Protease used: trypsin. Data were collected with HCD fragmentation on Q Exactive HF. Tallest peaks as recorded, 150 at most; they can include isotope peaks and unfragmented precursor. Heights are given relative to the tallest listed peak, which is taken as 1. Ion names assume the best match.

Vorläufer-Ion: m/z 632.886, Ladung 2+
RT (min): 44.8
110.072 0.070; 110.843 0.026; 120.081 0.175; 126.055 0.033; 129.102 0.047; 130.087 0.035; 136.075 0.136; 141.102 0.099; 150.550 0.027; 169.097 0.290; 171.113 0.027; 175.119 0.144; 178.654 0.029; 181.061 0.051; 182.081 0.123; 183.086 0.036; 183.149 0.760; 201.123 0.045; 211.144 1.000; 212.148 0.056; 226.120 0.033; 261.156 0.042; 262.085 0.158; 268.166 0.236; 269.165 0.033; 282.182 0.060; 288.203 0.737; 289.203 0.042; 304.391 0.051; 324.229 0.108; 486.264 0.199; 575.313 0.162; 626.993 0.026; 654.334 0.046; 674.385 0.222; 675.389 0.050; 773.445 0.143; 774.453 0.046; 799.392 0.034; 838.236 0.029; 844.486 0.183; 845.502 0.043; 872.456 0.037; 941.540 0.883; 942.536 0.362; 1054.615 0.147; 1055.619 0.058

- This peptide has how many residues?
  12 residues in total.

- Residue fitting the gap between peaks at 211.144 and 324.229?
  The spacing of 113.085 matches leucine or isoleucine (L/I), whose residue mass is 113.084.

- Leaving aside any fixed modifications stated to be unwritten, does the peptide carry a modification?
  No modifications to list.

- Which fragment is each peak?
  175.119: y1 +R, 288.203: y2 +L, 575.313: y5 +TAD, 674.385: y6 +V, 773.445: y7 +V, 844.486: y8 +A, 941.540: y9 +P, 1054.615: y10 +L, 211.144: b2 +IP, 324.229: b3 +L, 183.149: a2, 141.102: internal PA-CO, 169.097: internal PA, 171.113: internal AV, 201.123: internal VT, 268.166: internal PAV, 282.182: internal LPA, 212.148: b2 isotope, 289.203: y2 isotope, 675.389: y6 isotope, 774.453: y7 isotope, 942.536: y9 isotope, 1055.619: y10 isotope

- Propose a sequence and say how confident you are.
  IPLPAVVTADLR (near certain)

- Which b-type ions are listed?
  b2 and b3.

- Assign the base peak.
  That peak, m/z 211.144, is b2: the first 2 residues (IP), charge 1+.

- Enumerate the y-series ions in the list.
  y1, y2, y5, y6, y7, y8, y9 and y10.